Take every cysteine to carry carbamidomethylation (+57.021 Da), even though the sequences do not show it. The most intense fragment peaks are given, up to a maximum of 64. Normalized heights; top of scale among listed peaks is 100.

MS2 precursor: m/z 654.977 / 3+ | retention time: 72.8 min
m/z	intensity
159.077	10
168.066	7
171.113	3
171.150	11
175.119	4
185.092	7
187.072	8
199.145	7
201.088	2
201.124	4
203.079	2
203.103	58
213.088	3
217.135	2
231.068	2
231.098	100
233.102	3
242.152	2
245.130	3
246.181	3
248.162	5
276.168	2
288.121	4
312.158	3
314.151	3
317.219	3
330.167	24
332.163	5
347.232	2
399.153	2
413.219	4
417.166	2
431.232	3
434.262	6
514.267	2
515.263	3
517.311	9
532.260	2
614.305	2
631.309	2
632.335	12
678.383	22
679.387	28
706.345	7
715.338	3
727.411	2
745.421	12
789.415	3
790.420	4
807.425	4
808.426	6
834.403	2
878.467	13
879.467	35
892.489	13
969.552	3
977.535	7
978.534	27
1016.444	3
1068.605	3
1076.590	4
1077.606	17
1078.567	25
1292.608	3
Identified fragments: 159.077 (a2), 187.072 (b2), 246.181 (y2), 288.121 (b3), 317.219 (y3), 706.345 (y6), 715.338 (y12++), 834.403 (y7), 1016.444 (b9), 1292.608 (y11)
Putative peptide: GETFVHTN(deam)ELQMEEAVK (85%)
PTMs: deamidation on N8
Bonds covered: 9 of 16

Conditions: The specimen is from Bombyx mori. The sample: material: whole animal; time: pupa, day 3 post-pupation; stage: pupa. Proteolysis: trypsin. Spectra were recorded on Orbitrap Exploris 480 using HCD fragmentation.